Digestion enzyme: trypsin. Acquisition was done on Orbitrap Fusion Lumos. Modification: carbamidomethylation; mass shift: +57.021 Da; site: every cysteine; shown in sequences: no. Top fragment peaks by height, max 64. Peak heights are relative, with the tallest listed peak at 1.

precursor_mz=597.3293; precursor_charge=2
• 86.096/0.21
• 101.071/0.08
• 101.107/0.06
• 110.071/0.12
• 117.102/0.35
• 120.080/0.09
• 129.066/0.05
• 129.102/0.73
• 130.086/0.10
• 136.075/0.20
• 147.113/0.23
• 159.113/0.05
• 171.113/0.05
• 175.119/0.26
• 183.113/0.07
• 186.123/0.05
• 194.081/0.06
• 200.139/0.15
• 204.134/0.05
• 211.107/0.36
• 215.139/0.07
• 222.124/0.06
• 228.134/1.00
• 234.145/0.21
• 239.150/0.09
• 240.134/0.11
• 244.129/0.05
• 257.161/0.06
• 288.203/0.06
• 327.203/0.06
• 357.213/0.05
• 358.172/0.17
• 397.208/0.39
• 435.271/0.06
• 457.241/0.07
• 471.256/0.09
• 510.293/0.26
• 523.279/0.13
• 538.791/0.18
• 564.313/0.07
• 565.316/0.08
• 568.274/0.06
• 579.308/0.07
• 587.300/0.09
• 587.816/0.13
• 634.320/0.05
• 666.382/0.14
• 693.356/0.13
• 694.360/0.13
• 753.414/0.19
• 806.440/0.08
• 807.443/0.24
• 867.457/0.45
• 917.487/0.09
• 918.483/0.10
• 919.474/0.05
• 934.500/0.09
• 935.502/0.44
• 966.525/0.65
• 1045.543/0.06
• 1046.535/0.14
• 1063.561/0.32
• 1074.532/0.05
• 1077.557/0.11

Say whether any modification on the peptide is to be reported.
Negative.

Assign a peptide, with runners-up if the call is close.
VQVNSGVIYSK, probability 0.99

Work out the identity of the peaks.
147.113	y(1)
234.145	y(2)
397.208	y(3)
510.293	y(4)
666.382	y(6)
753.414	y(7)
867.457	y(8)
966.525	y(9)
228.134	b(2)
327.203	b(3)
129.102	y(1)-H2O
130.086	y(1)-NH3
1077.557	y(10)-NH3
538.791	y(10)-H2O²⁺
211.107	b(2)-NH3
568.274	b(6)-NH3
200.139	a(2)
244.129	internal SGV
357.213	internal SGVI
358.172	internal VNSG
86.096	Imm-L/I
101.071	Imm-Q
101.107	Imm-K
136.075	Imm-Y
Apparently also in the isolation window: KQQLEEFIR, 2+, precursor 595.83. Ions: y(1) 175.119, b(2) 257.161, y(2) 288.203, y(3) 435.271, y(4) 564.313, y(5) 693.356, y(6) 806.440, y(7) 934.500